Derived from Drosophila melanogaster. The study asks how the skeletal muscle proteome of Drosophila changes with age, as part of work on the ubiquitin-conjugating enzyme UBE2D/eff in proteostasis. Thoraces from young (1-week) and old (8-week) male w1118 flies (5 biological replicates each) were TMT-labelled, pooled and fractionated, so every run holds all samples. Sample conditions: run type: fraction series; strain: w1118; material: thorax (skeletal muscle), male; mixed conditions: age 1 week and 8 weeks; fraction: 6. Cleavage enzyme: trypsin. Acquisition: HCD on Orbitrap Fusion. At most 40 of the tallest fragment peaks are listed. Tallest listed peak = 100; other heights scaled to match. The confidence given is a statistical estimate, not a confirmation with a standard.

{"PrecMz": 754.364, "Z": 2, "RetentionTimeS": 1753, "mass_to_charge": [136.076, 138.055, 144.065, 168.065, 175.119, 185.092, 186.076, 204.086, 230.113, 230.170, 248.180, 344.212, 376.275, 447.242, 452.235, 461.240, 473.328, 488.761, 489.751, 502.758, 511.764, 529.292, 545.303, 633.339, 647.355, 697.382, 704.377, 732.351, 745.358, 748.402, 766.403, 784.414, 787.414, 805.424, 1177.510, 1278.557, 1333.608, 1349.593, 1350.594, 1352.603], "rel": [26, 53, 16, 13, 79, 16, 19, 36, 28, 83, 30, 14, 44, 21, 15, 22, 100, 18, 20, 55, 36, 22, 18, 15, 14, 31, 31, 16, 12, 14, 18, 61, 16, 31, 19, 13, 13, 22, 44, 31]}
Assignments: y_1 (175.119), y_11 (1177.510), b_5 (633.339), b_6 (704.377), b_7 (805.424), b_11 (1333.608), b_7-18 (787.414), precursor-18^2 (745.358), internal GTA (230.113), Imm-Y (136.076), whole tag (230.170)
First choice: [TMT6plex]-TGSGTATYSYDR
Certainty: 90%
PTMs: a TMT 6/10/11-plex tag on the N-terminus; Elemental formula: C61[13C]4H99N16[15N]O24; Intensity explained: 30%; Bonds covered: 5 of 11; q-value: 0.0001; Measured neutral mass: 1506.713 Da; Residues the ladder does not order: G2-T5, Y8-D11